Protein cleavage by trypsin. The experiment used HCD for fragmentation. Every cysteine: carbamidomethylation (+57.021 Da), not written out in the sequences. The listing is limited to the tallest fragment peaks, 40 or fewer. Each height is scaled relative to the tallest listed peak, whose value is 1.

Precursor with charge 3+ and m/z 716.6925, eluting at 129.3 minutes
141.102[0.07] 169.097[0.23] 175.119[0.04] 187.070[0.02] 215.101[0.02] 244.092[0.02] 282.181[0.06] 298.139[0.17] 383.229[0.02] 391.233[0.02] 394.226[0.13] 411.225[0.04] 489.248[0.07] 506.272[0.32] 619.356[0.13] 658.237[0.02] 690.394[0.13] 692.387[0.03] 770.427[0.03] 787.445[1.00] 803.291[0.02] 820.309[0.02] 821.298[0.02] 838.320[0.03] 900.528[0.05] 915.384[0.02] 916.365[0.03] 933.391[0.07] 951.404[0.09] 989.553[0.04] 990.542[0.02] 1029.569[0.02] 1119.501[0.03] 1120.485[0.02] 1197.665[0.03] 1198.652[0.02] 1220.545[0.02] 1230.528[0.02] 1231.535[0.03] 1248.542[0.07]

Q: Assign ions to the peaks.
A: PA-CO internal at 141.102 | PA internal at 169.097 | y1 at 175.119 | b2 at 187.070 | b3 at 244.092 | LPA internal at 282.181 | PAE internal at 298.139 | y7(2+) at 394.226 | LPAE internal at 411.225 | y4-NH3 at 489.248 | y4 at 506.272 | y5 at 619.356 | b7-NH3 at 658.237 | y6 at 690.394 | y7-NH3 at 770.427 | y7 at 787.445 | b8-H2O at 820.309 | b8-NH3 at 821.298 | b8 at 838.320 | y8 at 900.528 | b9-H2O at 933.391 | b9 at 951.404 | y9 at 1029.569 | b11 at 1119.501 | y11 at 1197.665 | a12 at 1220.545 | b12-H2O at 1230.528 | b12-H2O isotope at 1231.535 | b12 at 1248.542

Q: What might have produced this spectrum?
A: GEGTSNEYLPAEIPALPSFR - 99%

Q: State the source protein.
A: AMP nucleosidase (B9G79_12580, A0A1Z3NA88, Bdellovibrio bacteriovorus), residues 116 to 135.

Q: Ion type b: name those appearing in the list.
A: b2, b3, b8, b9, b11 and b12.

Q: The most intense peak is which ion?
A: m/z 787.445 is identified as y7, representing the last 7 residues (PALPSFR), charge 1+.